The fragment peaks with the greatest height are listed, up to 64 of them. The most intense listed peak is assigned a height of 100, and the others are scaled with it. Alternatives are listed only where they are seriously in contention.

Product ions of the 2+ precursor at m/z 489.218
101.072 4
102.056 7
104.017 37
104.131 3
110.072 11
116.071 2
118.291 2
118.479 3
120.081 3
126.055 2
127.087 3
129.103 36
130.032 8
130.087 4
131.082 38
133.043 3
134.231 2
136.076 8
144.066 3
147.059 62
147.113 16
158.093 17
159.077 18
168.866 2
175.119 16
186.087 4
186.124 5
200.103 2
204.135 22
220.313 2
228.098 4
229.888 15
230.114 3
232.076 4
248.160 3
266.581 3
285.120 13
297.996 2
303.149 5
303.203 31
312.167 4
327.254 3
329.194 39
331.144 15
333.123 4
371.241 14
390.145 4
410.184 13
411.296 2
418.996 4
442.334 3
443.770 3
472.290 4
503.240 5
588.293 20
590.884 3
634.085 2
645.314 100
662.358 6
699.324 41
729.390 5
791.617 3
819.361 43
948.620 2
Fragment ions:
645.314	y6
819.361	y7
329.194	y3
131.082	a2
588.293	y5
159.077	b2
158.093	y1-NH3
175.119	y1
331.144	internal C[Propionamide]GV
410.184	y7++
312.167	y3-NH3
232.076	internal C[Propionamide]G
333.123	b3
390.145	b4
133.043	C(cam) immonium
Possible peptides:
- SAC[Propionamide]GVC[Carbamidomethyl]PGR | likely

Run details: The analysed material came from Mus musculus. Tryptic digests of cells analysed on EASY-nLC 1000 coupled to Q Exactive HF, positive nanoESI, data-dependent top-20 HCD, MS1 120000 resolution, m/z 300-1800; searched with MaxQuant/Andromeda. The sample was digested using trypsin. The peptides were measured on Q Exactive HF. Processing: isotope clusters collapsed and converted to charge 1; other peaks left as measured.